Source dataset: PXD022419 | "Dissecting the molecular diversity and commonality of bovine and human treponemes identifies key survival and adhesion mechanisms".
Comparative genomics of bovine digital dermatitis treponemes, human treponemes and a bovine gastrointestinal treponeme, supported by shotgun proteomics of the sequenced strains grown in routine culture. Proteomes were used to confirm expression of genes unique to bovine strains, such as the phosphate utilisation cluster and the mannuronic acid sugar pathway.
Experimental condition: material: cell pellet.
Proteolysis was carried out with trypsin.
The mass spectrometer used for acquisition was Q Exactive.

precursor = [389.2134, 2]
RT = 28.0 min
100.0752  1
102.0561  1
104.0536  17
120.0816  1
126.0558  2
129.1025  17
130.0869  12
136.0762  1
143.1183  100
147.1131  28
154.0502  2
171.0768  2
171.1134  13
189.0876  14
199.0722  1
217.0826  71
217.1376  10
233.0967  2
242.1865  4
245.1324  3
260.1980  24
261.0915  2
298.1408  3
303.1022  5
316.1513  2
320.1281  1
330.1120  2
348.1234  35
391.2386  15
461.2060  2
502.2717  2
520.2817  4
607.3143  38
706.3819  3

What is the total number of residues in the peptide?
7 residues in total.

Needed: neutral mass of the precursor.
A neutral mass of 776.412 Da follows from (m/z − 1.00728) × 2.

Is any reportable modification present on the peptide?
No modifications to list.

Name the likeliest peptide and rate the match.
{"AVSEMLK": "confident, 98%"}

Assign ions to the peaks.
143.1183 = a2, 217.0826 = int. SE, 607.3143 = y5, 348.1234 = int. SEM, 147.1131 = y1, 260.1980 = y2, 129.1025 = y1-H2O, 104.0536 = Imm-M, 391.2386 = y3, 189.0876 = int. SE-CO, 171.1134 = b2, 130.0869 = y1-NH3, 217.1376 = int. ML-CO, 242.1865 = y2-H2O, 520.2817 = y4, 245.1324 = int. ML, 706.3819 = y6, 298.1408 = int. VSE-H2O, 316.1513 = int. VSE, 233.0967 = int. EM-CO, 461.2060 = int. SEML, 330.1120 = int. SEM-H2O, 261.0915 = int. EM, 502.2717 = y4-H2O, 102.0561 = Imm-E, 199.0722 = int. SE-H2O

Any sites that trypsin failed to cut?
It has none.

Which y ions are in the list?
y1, y2, y3, y4, y5 and y6.

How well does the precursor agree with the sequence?
The m/z should be 389.2124 in theory, so the error is +2.6 ppm.